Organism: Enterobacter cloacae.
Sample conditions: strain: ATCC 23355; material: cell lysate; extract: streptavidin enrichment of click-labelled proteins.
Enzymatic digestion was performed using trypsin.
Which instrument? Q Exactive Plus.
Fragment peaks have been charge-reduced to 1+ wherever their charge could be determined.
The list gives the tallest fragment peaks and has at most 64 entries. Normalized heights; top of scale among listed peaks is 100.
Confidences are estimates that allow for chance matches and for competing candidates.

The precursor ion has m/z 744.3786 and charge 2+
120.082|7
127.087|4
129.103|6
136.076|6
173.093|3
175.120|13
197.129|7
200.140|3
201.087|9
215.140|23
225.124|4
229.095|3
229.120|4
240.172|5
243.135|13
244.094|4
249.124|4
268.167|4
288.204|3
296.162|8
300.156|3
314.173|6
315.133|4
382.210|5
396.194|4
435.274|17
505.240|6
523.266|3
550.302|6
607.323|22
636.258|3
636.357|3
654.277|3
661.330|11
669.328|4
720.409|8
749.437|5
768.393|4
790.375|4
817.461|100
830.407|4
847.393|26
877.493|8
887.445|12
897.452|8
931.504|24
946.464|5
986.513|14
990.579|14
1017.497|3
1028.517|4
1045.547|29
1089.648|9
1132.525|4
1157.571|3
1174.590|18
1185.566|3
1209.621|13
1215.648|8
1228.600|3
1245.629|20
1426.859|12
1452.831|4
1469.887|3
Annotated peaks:
- y1, 175.120
- y2, 288.204
- y3, 435.274
- y4, 550.302
- y5, 607.323
- y6, 720.409
- y7, 817.461
- y8, 931.504
- y9, 1045.547
- y10, 1174.590
- y11, 1245.629
- b2, 243.135
- b3, 314.173
- y9-NH3, 1028.517
- y10-NH3, 1157.571
- y11-NH3, 1228.600
- b2-H2O, 225.124
- b3-H2O, 296.162
- b6-NH3, 654.277
- a2, 215.140
- int. AE-CO, 173.093
- int. AE, 201.087
- int. NN, 229.095
- int. EN, 244.094
- int. PLG, 268.167
- int. AEN, 315.133
- int. NPLG, 382.210
- imm(F), 120.082
Leading candidate: ELAENNPLGDFLR
Reliability: 0.99
Other possibilities: none in contention
Mods: none
Formula: C65H102N18O22
Intensity explained: 61%
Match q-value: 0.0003
Protein match: Protein FdhE homolog (fdhE, A0A377LQ54)
Species: Enterobacter cloacae
Order not shown by the fragments: E1-L2